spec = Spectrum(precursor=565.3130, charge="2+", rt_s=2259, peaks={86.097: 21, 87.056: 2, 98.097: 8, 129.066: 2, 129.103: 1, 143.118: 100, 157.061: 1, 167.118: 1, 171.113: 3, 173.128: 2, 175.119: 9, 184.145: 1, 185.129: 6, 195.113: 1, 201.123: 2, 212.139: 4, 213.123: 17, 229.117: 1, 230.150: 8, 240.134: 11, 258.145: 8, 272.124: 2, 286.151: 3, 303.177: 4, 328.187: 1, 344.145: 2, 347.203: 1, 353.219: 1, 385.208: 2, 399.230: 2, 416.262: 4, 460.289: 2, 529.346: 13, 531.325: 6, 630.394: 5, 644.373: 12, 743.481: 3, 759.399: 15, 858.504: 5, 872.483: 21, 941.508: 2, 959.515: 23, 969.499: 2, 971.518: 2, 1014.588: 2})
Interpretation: [+57.0215]-LSLDDLLQR
How sure: high, 85%
Error: -2.2 ppm | Bond coverage: 8 of 8 | Protein's organism: Homo sapiens | Observed mass: 1128.611 Da
Peak assignments:
86.097  immonium L/I
143.118  a1
171.113  b1
173.128  int SL-CO
175.119  y1
201.123  int SL
229.117  int LD
230.150  a2
240.134  b2-H2O
258.145  b2
286.151  y2-NH3
303.177  y2
344.145  int LDD
353.219  b3-H2O
399.230  y3-NH3
416.262  y3
529.346  y4
644.373  y5
759.399  y6
872.483  y7
941.508  y8-H2O
959.515  y8

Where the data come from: The sample under study is from Homo sapiens. Anti-Flag or IgG agarose pull-down from HSV-1-infected HEK293T expressing Flag-CAD; on-bead DTT/IAA reduction-alkylation, trypsin digestion, C18 desalting; C18 PepMap nanoLC, Q Exactive positive mode, top-14 DDA; Proteome Discoverer SEQUEST with Minora label-free quantification. Recorded for this sample: strain: HEK293T; material: cell lysate; genotype: overexpression of Flag-tagged CAD; treatment: HSV-1 infection. The peptides result from digestion with trypsin. MS2 spectra: HCD, acquired on Q Exactive.